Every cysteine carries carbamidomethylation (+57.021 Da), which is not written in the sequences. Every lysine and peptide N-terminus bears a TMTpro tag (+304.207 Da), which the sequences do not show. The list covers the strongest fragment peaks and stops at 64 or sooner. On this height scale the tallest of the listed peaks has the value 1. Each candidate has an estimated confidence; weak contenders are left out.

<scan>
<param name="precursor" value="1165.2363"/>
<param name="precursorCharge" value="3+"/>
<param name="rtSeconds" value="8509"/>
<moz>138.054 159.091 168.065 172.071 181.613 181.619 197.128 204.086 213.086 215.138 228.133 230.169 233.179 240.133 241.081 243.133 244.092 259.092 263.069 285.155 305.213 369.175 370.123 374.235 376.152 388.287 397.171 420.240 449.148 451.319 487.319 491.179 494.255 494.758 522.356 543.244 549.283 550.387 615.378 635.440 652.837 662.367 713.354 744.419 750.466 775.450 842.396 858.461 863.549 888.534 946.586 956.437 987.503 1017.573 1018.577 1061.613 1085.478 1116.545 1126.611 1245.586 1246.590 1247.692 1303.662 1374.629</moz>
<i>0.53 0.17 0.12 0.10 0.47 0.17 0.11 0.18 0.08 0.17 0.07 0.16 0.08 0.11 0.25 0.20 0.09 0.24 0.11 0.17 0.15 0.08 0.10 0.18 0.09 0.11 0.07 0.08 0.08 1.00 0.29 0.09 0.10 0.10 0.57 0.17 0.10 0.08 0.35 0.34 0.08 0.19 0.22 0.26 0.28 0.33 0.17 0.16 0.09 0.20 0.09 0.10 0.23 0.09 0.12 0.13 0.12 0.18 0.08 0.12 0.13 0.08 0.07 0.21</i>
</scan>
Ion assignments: immonium W 159.09 | internal GN 172.07 | internal EI-CO 215.14 | internal NL 228.13 | internal EE-H2O 241.08 | internal EI 243.13 | internal EN 244.09 | internal EE 259.09 | internal DM[Oxidation] 263.07 | internal IGN 285.16 | tag ion 305.21 | internal DM[Oxidation]L 376.15 | internal WDM[Oxidation] 449.15 | y1 451.32 | b2-H3PO4 487.32 | internal DM[Oxidation]LD 491.18 | y2 522.36 | b3-H3PO4 615.38 | y3 635.44 | b3 713.35 | b4-H3PO4 744.42 | y4 750.47 | b4 842.40 | b5-H3PO4 858.46 | y5 863.55 | y6-CH4SO 946.59 | b5 956.44 | b6-H3PO4 987.50 | y7-CH4SO 1061.61 | b6 1085.48 | b7-H3PO4 1116.55 | b8-H3PO4 1245.59 | b8-H3PO4 isotope 1246.59 | y8-CH4SO 1247.69 | b9-H3PO4 1374.63
Best match: S[Phospho]LQENEEEEIGNLELAWDM[Oxidation]LDLAK (99%)
Modifications: phosphorylation on S1 and oxidation on M19
Theoretical neutral mass: 3492.6868 Da
Error: +0.1 ppm
Share of listed intensity explained: 62%
From protein: Nuclear autoantigenic sperm protein (NASP, P49321)
Location: 503-526
Neutral mass: 3492.687 Da
Residues whose order the peaks leave open: S1-Q3, E7-M19
Likely co-fragmented peptide: DELILEGNDIELVSNSAALIQQATTVK, 3+, precursor 1164.98. Ions: b2 549.28 | y2 550.39 | b3 662.37 | b4 775.45 | b5 888.53 | b6 1017.57 | b9 1303.66

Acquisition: The sample analysed here came from Homo sapiens. Recorded for this sample: strain: RPE1; material: cells; tmt mix: wild type and Cdh1 mutant, barasertib and untreated. Digestion: trypsin. For these measurements the instrument was Orbitrap Eclipse and fragmentation was done by HCD.